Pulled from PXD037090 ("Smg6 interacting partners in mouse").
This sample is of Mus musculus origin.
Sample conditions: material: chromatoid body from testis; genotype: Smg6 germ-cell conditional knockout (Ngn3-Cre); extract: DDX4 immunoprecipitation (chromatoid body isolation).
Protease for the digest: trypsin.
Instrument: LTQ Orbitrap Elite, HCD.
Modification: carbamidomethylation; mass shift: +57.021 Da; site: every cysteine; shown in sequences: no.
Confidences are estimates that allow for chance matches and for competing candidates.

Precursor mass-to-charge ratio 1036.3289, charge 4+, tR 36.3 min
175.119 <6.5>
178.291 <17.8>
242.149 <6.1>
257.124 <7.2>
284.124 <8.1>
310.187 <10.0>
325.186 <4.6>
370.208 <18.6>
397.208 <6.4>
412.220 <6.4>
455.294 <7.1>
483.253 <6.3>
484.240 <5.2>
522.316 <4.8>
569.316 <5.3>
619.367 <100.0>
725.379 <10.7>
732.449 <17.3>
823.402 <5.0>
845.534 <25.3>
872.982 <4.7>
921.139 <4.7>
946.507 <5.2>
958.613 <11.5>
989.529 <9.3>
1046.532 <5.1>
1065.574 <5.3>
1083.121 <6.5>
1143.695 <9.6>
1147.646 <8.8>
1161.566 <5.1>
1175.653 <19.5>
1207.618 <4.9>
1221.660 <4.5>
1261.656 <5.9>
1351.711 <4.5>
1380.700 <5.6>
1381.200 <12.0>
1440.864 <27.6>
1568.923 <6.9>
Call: LGAQLPNDRPLPPLFNFSPGELSIQPSLNAILIPPHLR [0.90]
Chemical formula: C192H305N51O51
Calculated mass: 4141.2841 Da
Backbone bonds with an ion: 13 of 37
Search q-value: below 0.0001
Protein match: Glycogen synthase kinase-3 alpha (Gsk3a, Q2NL51)
Species: Mus musculus
Precursor neutral mass: 4141.286 Da
Order not shown by the fragments: L1-A3, L5-L11, P12-S18, P19-I24, P26-L28, N29-A30, P35-L37
Peak identities:
175.119 <6.5> = y1
178.291 <17.8> = ?
242.149 <6.1> = b3
257.124 <7.2> = internal-GAQ
284.124 <8.1> = internal-PGE
310.187 <10.0> = y5++
325.186 <4.6> = internal-LPN
370.208 <18.6> = b4
397.208 <6.4> = internal-PGEL
412.220 <6.4> = internal-PSLN
455.294 <7.1> = ?
483.253 <6.3> = internal-PSLNA
484.240 <5.2> = internal-PGELS
522.316 <4.8> = y4
569.316 <5.3> = ?
619.367 <100.0> = y5
725.379 <10.7> = ?
732.449 <17.3> = y6
823.402 <5.0> = ?
845.534 <25.3> = y7
872.982 <4.7> = ?
921.139 <4.7> = ?
946.507 <5.2> = ?
958.613 <11.5> = y8
989.529 <9.3> = b18++
1046.532 <5.1> = ?
1065.574 <5.3> = ?
1083.121 <6.5> = y20++
1143.695 <9.6> = y10
1147.646 <8.8> = ?
1161.566 <5.1> = ?
1175.653 <19.5> = b11
1207.618 <4.9> = ?
1221.660 <4.5> = ?
1261.656 <5.9> = ?
1351.711 <4.5> = b25++
1380.700 <5.6> = ?
1381.200 <12.0> = ?
1440.864 <27.6> = y13
1568.923 <6.9> = y14